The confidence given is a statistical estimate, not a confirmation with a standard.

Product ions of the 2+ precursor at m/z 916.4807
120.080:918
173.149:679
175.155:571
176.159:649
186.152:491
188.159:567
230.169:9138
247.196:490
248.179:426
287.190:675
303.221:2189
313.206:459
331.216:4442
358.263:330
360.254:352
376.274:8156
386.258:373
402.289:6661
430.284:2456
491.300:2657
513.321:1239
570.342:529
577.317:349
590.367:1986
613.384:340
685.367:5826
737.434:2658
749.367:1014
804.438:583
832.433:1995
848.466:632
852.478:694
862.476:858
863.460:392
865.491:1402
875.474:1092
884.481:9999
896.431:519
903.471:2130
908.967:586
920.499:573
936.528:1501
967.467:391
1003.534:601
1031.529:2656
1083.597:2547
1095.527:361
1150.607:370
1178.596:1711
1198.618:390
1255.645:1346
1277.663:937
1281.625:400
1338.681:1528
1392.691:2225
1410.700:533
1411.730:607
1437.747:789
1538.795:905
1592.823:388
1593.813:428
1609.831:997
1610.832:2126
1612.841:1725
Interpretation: (+229.16)-TVM(+15.99)GDFAQFVDK(+229.16), probability 99%
Calculated mass: 1830.9592 Da
Precursor mass error: -6.7 ppm
Matched intensity: 81%
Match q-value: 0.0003
Observed mass: 1830.947 Da
Labelled peaks: [(884.481, "prec-CH4SO++"), (230.169, "whole tag"), (376.274, "y1"), (402.289, "a2"), (685.367, "b5-CH4SO"), (331.216, "b1"), (737.434, "y4"), (491.300, "y2"), (1031.529, "b8-CH4SO"), (1083.597, "y7"), (430.284, "b2"), (1392.691, "b11-CH4SO"), (303.221, "a1"), (903.471, "b7-CH4SO"), (832.433, "b6-CH4SO"), (590.367, "y3"), (1178.596, "b9-CH4SO"), (1338.681, "y10-CH4SO"), (936.528, "y6"), (865.491, "y5"), (1255.645, "y9"), (513.321, "b3-CH4SO"), (749.367, "b5"), (1277.663, "b10-CH4SO"), (120.080, "immonium F"), (1437.747, "y11-CH4SO"), (848.466, "y5-NH3"), (570.342, "b4-CH4SO"), (896.431, "b6"), (967.467, "b7"), (1198.618, "y8"), (1095.527, "b8"), (577.317, "b3"), (358.263, "y1-H2O")]

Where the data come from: Digestion: trypsin. Spectra were acquired by HCD fragmentation.